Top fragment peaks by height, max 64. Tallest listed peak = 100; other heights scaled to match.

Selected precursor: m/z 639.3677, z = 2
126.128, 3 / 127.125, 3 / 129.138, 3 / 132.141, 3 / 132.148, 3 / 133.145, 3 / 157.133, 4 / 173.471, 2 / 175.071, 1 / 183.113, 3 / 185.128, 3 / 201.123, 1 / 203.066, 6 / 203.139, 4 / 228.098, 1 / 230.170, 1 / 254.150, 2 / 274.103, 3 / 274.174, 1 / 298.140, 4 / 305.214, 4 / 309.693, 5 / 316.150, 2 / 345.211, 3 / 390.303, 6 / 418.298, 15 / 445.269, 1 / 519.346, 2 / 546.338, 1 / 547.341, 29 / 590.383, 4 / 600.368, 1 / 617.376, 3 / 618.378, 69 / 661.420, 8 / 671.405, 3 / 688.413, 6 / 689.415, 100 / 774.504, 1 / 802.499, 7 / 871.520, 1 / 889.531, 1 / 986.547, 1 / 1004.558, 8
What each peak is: y2 203.139, y3 274.174, b1 418.298, b2 547.341, b3 618.378, b4 689.415, b5 802.499, b6 889.531, b7 1004.558, y2-H2O 185.128, b3-H2O 600.368, b4-H2O 671.405, b6-H2O 871.520, b7-H2O 986.547, a1 390.303, a2 519.346, a3 590.383, a4 661.420, a5 774.504, int SD-CO 175.071, int LS-H2O 183.113, int LS 201.123, int SD 203.066, int SDA 274.103, int LSD-H2O 298.140, int LSD 316.150, whole tag 305.214
Call: (+304.21)-IEAALSDALA (confidence 0.99)
Calculated mass: 1276.7181 Da
Share of listed intensity explained: 86%
Bond coverage: 8 of 9
Residues whose order the peaks leave open: L9-A10

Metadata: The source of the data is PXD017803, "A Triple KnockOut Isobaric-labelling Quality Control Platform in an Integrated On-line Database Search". The sample comes from Saccharomyces cerevisiae. Protein digestion was performed with trypsin. The peptide ions were fragmented by HCD.